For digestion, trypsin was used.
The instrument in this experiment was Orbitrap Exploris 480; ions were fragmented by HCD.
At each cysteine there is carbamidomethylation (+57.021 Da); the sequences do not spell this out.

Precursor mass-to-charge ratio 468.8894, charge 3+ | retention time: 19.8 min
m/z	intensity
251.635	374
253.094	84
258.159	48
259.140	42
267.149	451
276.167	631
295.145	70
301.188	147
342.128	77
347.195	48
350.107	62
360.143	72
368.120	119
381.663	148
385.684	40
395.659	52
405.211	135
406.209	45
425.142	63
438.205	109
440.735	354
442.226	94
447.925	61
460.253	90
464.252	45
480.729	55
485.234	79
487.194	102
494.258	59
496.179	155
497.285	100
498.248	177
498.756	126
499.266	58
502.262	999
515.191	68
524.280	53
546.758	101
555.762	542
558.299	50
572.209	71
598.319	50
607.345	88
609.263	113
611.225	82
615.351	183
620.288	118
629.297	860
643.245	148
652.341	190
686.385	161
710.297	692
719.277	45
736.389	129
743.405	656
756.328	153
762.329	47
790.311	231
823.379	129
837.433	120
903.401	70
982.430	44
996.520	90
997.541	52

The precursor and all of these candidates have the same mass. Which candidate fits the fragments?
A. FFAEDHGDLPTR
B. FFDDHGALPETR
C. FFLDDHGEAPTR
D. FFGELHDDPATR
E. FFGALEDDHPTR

Candidate B, FFDDHGALPETR.

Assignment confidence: 99%
Peak identities: 276.17: y(2), 405.21: y(3), 502.26: y(4), 251.64: y(4)^2, 615.35: y(5), 686.39: y(6), 743.41: y(7), 440.74: y(8)^2, 498.25: y(9)^2, 555.76: y(10)^2, 629.30: y(11)^2, 295.15: b(2), 719.28: b(6), 360.14: b(6)^2, 790.31: b(7), 395.66: b(7)^2, 903.40: b(8), 258.16: y(2)-H2O, 259.14: y(2)-NH3, 485.23: y(4)-NH3, 598.32: y(5)-NH3, 546.76: y(10)-H2O^2, 620.29: y(11)-H2O^2, 267.15: a(2), 253.09: internal-DH, 368.12: internal-DDH, 425.14: internal-DDHG, 515.19: internal-FDDH